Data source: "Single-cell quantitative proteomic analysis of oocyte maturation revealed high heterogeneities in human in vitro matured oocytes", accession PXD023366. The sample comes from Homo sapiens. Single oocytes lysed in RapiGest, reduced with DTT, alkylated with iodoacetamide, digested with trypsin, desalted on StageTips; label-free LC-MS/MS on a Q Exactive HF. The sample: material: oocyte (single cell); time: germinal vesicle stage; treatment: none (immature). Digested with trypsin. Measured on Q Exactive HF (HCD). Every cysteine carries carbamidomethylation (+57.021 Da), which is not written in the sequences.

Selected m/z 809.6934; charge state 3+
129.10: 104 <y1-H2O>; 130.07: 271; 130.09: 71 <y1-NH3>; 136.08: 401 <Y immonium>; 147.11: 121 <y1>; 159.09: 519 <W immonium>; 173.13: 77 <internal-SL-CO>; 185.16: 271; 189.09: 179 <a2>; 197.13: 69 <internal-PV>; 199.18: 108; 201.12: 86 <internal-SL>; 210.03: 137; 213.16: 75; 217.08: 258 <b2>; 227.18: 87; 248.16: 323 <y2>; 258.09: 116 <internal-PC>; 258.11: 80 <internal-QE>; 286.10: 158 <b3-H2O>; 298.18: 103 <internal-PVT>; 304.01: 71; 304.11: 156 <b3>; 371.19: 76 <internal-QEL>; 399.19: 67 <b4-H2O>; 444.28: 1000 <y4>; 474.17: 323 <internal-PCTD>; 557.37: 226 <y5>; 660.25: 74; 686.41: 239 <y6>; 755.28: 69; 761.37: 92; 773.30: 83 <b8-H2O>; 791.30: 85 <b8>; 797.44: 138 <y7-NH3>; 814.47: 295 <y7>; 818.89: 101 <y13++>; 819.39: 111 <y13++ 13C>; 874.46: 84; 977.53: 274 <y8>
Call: SESLDDGSPCTDWYQELPVTK (99%)
Mods: only the fixed ones; Molecular formula: C104H155N25O40S; Bonds covered: 10 of 20; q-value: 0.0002; Protein match: NACHT, LRR and PYD domains-containing protein 13 (NLRP13, Q86W25); Residues: 323-343; Taxon: Homo sapiens; Neutral mass: 2426.058 Da; Order not fixed by the main ion series: S1-E2, L4-S8, P9-W13, P18-V19